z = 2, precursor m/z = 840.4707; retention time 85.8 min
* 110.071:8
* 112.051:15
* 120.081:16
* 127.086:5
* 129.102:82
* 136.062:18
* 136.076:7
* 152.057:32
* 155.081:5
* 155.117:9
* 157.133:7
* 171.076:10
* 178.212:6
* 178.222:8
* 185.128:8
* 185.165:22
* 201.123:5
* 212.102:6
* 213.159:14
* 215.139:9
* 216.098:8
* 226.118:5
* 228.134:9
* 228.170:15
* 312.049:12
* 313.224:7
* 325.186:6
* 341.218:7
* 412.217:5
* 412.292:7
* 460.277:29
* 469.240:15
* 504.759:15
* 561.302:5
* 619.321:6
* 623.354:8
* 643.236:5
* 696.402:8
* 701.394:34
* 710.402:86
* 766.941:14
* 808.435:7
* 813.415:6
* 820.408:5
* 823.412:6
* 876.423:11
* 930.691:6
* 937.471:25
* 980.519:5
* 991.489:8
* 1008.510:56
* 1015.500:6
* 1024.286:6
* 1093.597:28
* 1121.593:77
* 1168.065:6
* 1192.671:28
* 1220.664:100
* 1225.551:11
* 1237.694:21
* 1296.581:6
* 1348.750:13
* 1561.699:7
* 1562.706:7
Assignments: 460.277 = y4; 623.354 = b5; 808.435 = b7 +AN; 937.471 = b8 +E; 469.240 = b8++; 1008.510 = b9 +A; 504.759 = b9++; 1121.593 = b10 +L; 561.302 = b10++; 1220.664 = b11 +V; 1348.750 = b12 +K; 710.402 = b13++ +A; 766.941 = b14++ +L; 991.489 = b9-NH3; 701.394 = b13-H2O++; 980.519 = a9; 1093.597 = a10; 1192.671 = a11; 157.133 = int(AL-CO); 185.128 = int(AL); 185.165 = int(LV-CO); 213.159 = int(LV); 228.170 = int(VK); 313.224 = int(KAL); 412.292 = int(ALVK)
Proposed peptides:
1) (pyro)-QIRIEANEALVKALE (firm, 99%)
Modifications: cyclisation to pyroglutamate on the N-terminus; Matched intensity: 60%; Cleavages seen: 9 of 14; Source protein: ATP synthase F(1) complex subunit delta, mitochondrial (ATP5F1D, P30049); Location: 154-168; Protein's organism: Homo sapiens; Measured neutral mass: 1678.927 Da

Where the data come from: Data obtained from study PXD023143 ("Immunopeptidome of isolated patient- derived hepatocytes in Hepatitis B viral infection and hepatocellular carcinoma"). The sample was prepared from Homo sapiens. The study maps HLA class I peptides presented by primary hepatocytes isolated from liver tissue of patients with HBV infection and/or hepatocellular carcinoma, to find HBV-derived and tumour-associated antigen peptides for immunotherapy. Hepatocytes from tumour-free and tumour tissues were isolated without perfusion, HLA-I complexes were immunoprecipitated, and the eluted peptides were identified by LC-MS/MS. Recorded for this sample: extract: HLA-I bound peptides (immunoprecipitation). Enzyme field: none; sample not digested. These are HCD spectra acquired on Orbitrap Fusion Lumos.